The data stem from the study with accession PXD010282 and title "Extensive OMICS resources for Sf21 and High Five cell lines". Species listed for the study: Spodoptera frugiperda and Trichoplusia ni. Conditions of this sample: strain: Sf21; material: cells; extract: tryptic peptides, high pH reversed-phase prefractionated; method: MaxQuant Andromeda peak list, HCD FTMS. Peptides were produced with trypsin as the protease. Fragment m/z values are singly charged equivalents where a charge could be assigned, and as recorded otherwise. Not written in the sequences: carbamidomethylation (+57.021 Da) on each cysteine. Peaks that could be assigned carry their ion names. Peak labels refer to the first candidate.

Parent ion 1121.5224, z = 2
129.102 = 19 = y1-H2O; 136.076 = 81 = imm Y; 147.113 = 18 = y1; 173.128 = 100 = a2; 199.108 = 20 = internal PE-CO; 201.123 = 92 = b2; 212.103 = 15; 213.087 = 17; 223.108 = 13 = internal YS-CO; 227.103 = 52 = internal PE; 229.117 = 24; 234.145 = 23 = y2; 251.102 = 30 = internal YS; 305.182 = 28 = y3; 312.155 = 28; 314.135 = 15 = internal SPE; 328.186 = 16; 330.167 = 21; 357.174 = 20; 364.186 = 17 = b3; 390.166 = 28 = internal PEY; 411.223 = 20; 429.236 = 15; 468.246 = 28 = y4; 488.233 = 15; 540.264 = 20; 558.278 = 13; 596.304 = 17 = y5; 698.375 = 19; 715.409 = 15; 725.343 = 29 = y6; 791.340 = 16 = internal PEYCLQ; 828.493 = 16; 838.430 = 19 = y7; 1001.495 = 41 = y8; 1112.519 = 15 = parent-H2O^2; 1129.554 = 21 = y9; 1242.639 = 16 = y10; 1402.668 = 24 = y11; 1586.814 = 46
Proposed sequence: TVYSPEYCLQYLEQYASK (confidence 0.99)
PTMs: only the fixed ones
Elemental formula: C102H148N22O33S
Share of listed intensity explained: 70%
Bonds covered: 13 of 17
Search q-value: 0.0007
Measured neutral mass: 2241.030 Da